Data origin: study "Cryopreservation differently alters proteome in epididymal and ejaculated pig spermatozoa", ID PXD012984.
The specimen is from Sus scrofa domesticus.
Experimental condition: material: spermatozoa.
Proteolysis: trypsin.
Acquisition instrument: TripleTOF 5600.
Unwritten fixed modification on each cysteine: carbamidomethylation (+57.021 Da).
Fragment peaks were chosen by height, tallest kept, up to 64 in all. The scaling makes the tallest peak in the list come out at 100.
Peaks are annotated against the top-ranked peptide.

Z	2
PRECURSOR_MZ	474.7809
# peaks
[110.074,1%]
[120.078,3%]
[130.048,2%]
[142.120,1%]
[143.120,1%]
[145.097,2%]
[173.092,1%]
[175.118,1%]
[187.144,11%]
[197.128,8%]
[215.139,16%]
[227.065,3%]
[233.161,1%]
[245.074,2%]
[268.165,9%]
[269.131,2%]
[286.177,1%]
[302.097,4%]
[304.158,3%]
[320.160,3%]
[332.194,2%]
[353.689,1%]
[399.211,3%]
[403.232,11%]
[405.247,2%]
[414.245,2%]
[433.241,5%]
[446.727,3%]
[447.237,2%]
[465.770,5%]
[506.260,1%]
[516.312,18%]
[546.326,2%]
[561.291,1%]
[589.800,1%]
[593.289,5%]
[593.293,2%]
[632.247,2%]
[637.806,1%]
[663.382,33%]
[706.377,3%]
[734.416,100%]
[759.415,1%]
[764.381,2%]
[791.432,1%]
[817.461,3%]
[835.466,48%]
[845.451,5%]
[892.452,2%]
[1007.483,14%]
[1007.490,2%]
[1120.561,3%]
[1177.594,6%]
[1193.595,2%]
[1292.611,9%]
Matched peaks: 175.118 = y1 +R, 304.158 = y2 +E, 403.232 = y3 +V, 516.312 = y4 +L, 663.382 = y5 +F, 332.194 = y5²⁺, 734.416 = y6 +A, 835.466 = y7 +T, 215.139 = b2 +IT, 286.177 = b3 +A, 433.241 = b4 +F, 546.326 = b5 +L, 817.461 = y7-H2O, 197.128 = b2-H2O, 268.165 = b3-H2O, 187.144 = a2, 405.247 = a4, 465.770 = precursor-H2O²⁺, 145.097 = int TA-CO, 173.092 = int TA, 320.160 = int TAF, 120.078 = immonium F
Best candidate: ITAFLVER (tentative); or ITAFIVER (tentative)
Mass alone cannot separate the I and L versions.